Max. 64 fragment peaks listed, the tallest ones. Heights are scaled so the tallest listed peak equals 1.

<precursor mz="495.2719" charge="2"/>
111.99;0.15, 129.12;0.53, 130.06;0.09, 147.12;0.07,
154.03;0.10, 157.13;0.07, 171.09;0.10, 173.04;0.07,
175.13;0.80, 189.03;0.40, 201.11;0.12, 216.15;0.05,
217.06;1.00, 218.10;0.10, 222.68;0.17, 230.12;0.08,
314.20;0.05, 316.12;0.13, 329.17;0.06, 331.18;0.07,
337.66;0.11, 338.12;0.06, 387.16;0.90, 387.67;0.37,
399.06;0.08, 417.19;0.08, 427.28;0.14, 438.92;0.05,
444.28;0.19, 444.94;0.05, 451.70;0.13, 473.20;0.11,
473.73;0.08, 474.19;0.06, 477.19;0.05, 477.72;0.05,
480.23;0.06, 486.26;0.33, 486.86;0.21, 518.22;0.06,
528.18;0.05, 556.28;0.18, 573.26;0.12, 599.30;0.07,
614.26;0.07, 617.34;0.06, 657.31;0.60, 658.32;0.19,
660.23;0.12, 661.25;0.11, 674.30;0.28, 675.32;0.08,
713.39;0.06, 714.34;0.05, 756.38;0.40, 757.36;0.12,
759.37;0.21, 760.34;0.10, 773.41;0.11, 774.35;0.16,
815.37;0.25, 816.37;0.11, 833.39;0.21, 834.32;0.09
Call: no confident match
Observed mass: 988.529 Da

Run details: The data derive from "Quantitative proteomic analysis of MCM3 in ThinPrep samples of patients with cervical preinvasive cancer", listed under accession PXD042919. Source organism: Homo sapiens. Proteins were proteolysed with trypsin. Expect fragment mass errors of up to 0.5 m/z.